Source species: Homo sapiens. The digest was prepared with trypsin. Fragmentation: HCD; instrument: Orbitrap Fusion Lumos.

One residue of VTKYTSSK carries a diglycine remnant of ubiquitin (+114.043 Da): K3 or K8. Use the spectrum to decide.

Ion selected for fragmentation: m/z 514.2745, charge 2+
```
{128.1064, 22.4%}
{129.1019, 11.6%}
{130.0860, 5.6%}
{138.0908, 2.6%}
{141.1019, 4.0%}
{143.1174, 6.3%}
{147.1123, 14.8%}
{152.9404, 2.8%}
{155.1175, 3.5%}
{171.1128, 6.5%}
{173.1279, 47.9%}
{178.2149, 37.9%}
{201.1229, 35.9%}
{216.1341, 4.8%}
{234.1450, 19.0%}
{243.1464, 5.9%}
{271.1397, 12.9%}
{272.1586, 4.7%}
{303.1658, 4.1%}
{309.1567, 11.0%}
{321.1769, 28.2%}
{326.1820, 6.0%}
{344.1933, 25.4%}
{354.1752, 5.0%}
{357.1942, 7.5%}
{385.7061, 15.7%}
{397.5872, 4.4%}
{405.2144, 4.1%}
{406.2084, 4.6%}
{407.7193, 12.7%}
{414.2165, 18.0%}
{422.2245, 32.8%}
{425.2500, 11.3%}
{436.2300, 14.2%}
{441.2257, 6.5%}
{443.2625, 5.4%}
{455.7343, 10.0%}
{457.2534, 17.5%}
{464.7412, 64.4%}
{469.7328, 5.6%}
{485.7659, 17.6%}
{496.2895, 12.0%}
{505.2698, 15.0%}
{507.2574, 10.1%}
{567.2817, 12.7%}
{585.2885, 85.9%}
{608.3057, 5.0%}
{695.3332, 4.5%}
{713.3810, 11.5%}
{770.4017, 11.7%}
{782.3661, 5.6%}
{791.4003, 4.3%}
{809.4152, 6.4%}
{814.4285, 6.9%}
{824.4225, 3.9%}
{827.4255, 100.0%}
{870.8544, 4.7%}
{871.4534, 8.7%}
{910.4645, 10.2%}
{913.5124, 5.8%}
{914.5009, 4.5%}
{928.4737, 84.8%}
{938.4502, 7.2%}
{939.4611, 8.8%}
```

A modification at K3 accounts for y3+ at 321.1769, y4+ at 422.2245 and y5+ at 585.2885, whereas one at K8 does not. Localized to K3: VTK(gg)YTSSK.

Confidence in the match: 99%
Marked peaks: y1+ +K = 147.1123, y2+ +S = 234.1450, y3+ +S = 321.1769, y4+ +T = 422.2245, y5+ +Y = 585.2885, y6+ +K(gg) = 827.4255, y6++ = 414.2165, y7+ +T = 928.4737, y7++ = 464.7412, b2+ +VT = 201.1229, b3+ +K(gg) = 443.2625, b7++ = 441.2257, y1-H2O+ = 129.1019, y1-NH3+ = 130.0860, y2-H2O+ = 216.1341, y3-H2O+ = 303.1658, y5-H2O+ = 567.2817, y6-H2O+ = 809.4152, y6-H2O++ = 405.2144, y7-H2O+ = 910.4645, y7-H2O++ = 455.7343, b3-H2O+ = 425.2500, a2+ = 173.1279, precursor-H2O++ = 505.2698, internal TK(gg)-H2O = 326.1820, internal TK(gg) = 344.1933, internal K(gg)Y = 406.2084, internal TK(gg)Y = 507.2574, internal TK(gg)YT = 608.3057